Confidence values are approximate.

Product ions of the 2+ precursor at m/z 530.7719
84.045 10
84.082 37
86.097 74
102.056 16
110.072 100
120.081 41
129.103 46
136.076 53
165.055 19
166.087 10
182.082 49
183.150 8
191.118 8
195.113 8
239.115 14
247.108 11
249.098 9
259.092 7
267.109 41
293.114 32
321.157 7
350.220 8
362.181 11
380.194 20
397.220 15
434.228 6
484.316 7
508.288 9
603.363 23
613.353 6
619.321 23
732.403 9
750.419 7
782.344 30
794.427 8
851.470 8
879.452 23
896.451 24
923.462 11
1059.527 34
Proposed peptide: HELKIEEY, almost certain
PTMs: none
Molecular formula: C48H73N11O16
Calculated monoisotopic mass: 1059.5237 Da
Precursor mass error: +5.2 ppm
Bonds covered: 6 of 7
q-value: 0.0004
Protein's organism: Homo sapiens
Ions assigned: 110.072 -> Imm-H, 86.097 -> Imm-L/I, 136.076 -> Imm-Y, 182.082 -> y1, 267.109 -> b2, 84.082 -> Imm-K-NH3, 293.114 -> y2-H2O, 603.363 -> b5-H2O, 879.452 -> b7, 380.194 -> b3, 102.056 -> Imm-E, 239.115 -> a2, 923.462 -> y7, 362.181 -> b3-H2O, 84.045 -> Imm-E-H2O, 732.403 -> b6-H2O, 249.098 -> b2-H2O, 508.288 -> b4, 794.427 -> y6, 259.092 -> EE internal, 750.419 -> b6, 484.316 -> ELKI internal

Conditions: The biological material was derived from Homo sapiens. There was no protease digestion in this experiment. Spectra were acquired on orbitrap.